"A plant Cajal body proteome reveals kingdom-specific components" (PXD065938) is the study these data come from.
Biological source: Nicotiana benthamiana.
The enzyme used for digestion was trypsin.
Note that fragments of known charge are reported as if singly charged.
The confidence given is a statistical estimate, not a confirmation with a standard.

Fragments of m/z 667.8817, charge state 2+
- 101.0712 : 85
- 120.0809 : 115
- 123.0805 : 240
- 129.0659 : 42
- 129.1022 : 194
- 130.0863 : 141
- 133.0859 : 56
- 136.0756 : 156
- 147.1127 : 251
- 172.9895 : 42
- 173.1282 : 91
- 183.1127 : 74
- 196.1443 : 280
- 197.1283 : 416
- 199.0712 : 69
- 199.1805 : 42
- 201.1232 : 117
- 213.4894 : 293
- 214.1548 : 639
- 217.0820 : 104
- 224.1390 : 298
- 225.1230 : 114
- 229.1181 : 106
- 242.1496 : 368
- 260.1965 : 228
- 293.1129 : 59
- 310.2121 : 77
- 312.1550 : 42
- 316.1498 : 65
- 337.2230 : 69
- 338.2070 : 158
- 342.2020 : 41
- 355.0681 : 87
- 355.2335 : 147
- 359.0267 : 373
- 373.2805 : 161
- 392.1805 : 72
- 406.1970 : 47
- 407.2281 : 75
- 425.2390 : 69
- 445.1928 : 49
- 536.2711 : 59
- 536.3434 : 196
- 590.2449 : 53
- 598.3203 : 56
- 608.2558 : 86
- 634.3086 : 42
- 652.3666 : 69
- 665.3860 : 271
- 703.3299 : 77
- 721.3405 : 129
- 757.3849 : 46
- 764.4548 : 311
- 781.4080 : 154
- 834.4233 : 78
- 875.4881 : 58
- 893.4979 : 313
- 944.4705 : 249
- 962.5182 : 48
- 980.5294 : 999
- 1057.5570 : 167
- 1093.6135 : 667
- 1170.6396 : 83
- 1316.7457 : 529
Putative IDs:
1) QLLSEVEYLLK | secure
Mods: none | Molecular formula: C62H103N13O19 | Mass error: -0.4 ppm | Cleavages seen: 9 of 10 | Cleavage: one end was not made by the enzyme
Fragment annotation:
  980.5294 y8
  1093.6135 y9
  214.1548 a2
  242.1496 b2
  893.4979 y7
  764.4548 y6
  224.1390 b2-H2O
  665.3860 y5
  147.1127 y1
  944.4705 b8-H2O
  260.1965 y2
  536.3434 y4
  129.1022 y1-H2O
  1057.5570 b9-H2O
  373.2805 y3
  338.2070 b3-NH3
  136.0756 immonium Y
  781.4080 b7-H2O
  355.2335 b3
  130.0863 y1-NH3
  201.1232 LS internal
  225.1230 b2-NH3
  229.1181 EV internal
  217.0820 SE internal
  173.1282 LS-CO internal
  101.0712 a1
  1170.6396 b10-H2O
  183.1127 LS-H2O internal
  392.1805 VEY internal
  337.2230 b3-H2O
  652.3666 b6-H2O
  425.2390 b4-NH3
  199.0712 SE-H2O internal
  316.1498 SEV internal
  293.1129 EY internal
  875.4881 y7-H2O
  445.1928 SEVE internal
  962.5182 y8-H2O
  406.1970 EYL internal